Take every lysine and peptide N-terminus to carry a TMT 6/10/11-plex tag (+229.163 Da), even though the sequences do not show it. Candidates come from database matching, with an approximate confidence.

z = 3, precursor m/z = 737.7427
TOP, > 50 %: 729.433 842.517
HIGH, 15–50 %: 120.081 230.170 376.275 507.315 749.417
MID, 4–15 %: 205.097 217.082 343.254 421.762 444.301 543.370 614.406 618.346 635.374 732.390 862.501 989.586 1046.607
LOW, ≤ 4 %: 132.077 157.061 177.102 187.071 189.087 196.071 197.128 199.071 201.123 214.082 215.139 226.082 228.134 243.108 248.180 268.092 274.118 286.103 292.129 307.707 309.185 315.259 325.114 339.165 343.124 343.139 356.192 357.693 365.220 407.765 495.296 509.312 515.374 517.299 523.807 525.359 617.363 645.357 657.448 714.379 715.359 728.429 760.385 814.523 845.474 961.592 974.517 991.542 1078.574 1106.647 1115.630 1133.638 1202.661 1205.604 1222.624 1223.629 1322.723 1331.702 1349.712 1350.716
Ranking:
1) LTVADIFGSSEINQMK - 99%
Calculated monoisotopic mass: 2210.2023 Da
Precursor mass error: +1.8 ppm
Share of listed intensity explained: 88%
Source protein: Glutathione S transferase T1 (GstT1, Q7K0B6)
Taxon: Drosophila melanogaster
Precursor neutral mass: 2210.206 Da
Peak assignments:
m/z 729.433: b5
m/z 842.517: b6
m/z 376.275: y1
m/z 507.315: y2
m/z 749.417: y4
m/z 120.081: Imm-F
m/z 230.170: whole tag
m/z 635.374: y3
m/z 543.370: b3
m/z 989.586: b7
m/z 614.406: b4
m/z 862.501: y5
m/z 343.254: b1
m/z 732.390: y4-NH3
m/z 444.301: b2
m/z 1046.607: b8
m/z 618.346: y3-NH3
m/z 205.097: FG internal
m/z 217.082: SE internal
m/z 199.071: SE-H2O internal
m/z 1133.638: b9
m/z 814.523: a6
m/z 243.108: NQ internal
m/z 1350.716: b11 isotope
m/z 1349.712: b11
m/z 274.118: FGS-H2O internal
m/z 845.474: y5-NH3
m/z 991.542: y6
m/z 315.259: a1
m/z 1115.630: b9-H2O
m/z 1078.574: y7
m/z 515.374: a3
m/z 961.592: a7
m/z 1202.661: b10-H2O
m/z 617.363: y3-H2O
m/z 187.071: AD internal
m/z 1331.702: b11-H2O
m/z 292.129: FGS internal
m/z 525.359: b3-H2O
m/z 1222.624: y9
m/z 356.192: INQ internal
m/z 228.134: IN internal
m/z 201.123: TV internal
m/z 177.102: FG-CO internal
m/z 974.517: y6-NH3
m/z 1205.604: y9-NH3
m/z 189.087: SE-CO internal

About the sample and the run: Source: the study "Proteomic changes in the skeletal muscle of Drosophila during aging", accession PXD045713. Sample: Drosophila melanogaster. Experimental condition: run type: fraction series; strain: w1118; material: thorax (skeletal muscle), male; mixed conditions: age 1 week and 8 weeks; fraction: 7. Enzymatic digestion was performed using trypsin. Which instrument and fragmentation? Orbitrap Fusion and HCD.